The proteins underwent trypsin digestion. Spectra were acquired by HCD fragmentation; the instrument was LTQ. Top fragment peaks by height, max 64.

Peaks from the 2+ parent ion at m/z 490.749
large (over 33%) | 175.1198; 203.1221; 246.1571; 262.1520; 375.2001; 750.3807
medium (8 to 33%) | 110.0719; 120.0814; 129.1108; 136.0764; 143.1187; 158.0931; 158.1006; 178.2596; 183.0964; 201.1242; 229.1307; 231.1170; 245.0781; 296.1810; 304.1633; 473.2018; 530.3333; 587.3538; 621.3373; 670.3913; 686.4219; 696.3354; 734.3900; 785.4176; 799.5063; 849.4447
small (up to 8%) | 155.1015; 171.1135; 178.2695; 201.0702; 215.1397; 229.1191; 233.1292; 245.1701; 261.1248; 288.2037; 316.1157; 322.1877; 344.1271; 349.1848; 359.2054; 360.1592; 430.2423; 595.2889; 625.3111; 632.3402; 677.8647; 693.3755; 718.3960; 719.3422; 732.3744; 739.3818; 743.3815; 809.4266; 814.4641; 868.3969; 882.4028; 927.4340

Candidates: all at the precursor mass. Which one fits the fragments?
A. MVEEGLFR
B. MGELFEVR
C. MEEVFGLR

A
Count of matched b and y ions: 7 for A, 2 for B and 4 for C.

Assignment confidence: 98%
Ion assignments: y1 +R 175.1198 | y2 +F 322.1877 | y5 +EGL 621.3373 | y6 +E 750.3807 | y7 +V 849.4447 | b2 +MV 231.1170 | b3 +E 360.1592 | y1-NH3 158.0931 | y6-H2O 732.3744 | a2 203.1221 | internal EEG 316.1157 | F immonium 120.0814